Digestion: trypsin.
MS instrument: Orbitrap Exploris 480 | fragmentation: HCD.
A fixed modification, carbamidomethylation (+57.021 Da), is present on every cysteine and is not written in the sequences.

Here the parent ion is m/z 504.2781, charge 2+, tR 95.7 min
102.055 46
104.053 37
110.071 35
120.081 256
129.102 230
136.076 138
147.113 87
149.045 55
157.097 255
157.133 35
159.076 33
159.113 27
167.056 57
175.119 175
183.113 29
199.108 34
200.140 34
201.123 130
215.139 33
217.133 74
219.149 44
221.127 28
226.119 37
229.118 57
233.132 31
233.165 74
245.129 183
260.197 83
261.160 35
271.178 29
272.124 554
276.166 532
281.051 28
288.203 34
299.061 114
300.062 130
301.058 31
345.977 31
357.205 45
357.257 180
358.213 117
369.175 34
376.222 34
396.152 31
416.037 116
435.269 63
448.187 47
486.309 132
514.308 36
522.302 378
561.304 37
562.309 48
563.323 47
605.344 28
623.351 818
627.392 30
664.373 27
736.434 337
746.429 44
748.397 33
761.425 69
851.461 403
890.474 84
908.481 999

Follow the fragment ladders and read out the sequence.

Precursor: m/z 504.2781; charge: 2+; neutral mass: 1006.542 Da.

From a start of water plus a proton (19.018), the y ions read from the C-terminal end:
y1 175.119: +156.101 = R
y2 288.203: +113.084 = L/I
y3 435.269: +147.066 = F
y4 522.302: +87.033 = S
y5 623.351: +101.049 = T
y6 736.434: +113.083 = L/I
y7 851.461: +115.027 = D
y8 908.481: +57.020 = G
Spacing between the final y ion and MH+: 99.07 = V

b-ion series, N-terminus onward, starting at 1.007 (a proton):
b? 157.097: +156.090 = possibly R, or G + V
b? 272.124: +115.027 = D

Assigned peptide VGDLTSFLR, theoretical mass 1006.545 Da. The mass differences alone cannot distinguish L from I.

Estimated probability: 0.99
Ions assigned: {"175.119": "y1 +R", "288.203": "y2 +L", "435.269": "y3 +F", "522.302": "y4 +S", "623.351": "y5 +T", "736.434": "y6 +L", "851.461": "y7 +D", "908.481": "y8 +G", "157.097": "b2 +VG", "272.124": "b3 +D", "271.178": "y2-NH3", "605.344": "y5-H2O", "890.474": "y8-H2O", "129.102": "a2", "201.123": "int(DL-CO)", "215.139": "int(LT)", "229.118": "int(DL)", "233.165": "int(FL-CO)", "261.160": "int(FL)", "120.081": "imm(F)"}